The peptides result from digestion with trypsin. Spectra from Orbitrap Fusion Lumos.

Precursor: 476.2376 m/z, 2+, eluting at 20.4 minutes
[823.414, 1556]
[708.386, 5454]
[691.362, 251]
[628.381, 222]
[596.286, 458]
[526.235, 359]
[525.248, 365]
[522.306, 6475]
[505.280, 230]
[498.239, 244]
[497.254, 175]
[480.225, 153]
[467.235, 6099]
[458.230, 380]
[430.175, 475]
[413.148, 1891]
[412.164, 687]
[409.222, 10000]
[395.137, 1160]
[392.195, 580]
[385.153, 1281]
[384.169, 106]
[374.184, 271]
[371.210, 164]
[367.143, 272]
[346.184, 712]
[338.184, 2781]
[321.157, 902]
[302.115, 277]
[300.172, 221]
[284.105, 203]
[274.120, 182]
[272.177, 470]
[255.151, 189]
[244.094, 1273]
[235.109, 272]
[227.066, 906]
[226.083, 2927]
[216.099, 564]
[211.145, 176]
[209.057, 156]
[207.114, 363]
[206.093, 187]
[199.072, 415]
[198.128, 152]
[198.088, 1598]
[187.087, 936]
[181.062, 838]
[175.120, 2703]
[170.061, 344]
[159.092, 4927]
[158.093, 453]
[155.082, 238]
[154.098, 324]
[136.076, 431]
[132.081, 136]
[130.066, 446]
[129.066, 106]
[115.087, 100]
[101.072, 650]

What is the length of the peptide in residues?
Number of residues: 7.

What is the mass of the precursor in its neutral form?
With 1.00728 as the proton mass, (m/z − 1.00728) × 2 = 950.461 Da.

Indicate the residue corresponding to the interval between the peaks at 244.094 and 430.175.
That is a gap of 186.081, so it matches tryptophan (W) (residue mass 186.079).

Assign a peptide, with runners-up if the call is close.
1. QDWLAYR: high, 99%

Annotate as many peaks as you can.
- 409.222: y3
- 522.306: y4
- 467.235: p-H2O^2
- 708.386: y5
- 159.092: imm. W
- 226.083: b2-H2O
- 338.184: y2
- 175.120: y1
- 413.148: b3-NH3
- 823.414: y6
- 244.094: b2
- 227.066: b2-NH3
- 321.157: y2-NH3
- 346.184: y5-NH3^2
- 412.164: b3-H2O
- 101.072: a1
- 392.195: y3-NH3
- 216.099: a2
- 430.175: b3
- 272.177: WL-CO internal
- 596.286: b5-H2O
- 158.093: y1-NH3
- 136.076: imm. Y
- 525.248: b4-H2O
- 207.114: AY-CO internal
- 526.235: b4-NH3
- 302.115: DW internal
- 235.109: AY internal
- 691.362: y5-NH3
- 505.280: y4-NH3
- 300.172: WL internal
- 274.120: DW-CO internal
- 371.210: WLA internal

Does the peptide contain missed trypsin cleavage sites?
None present.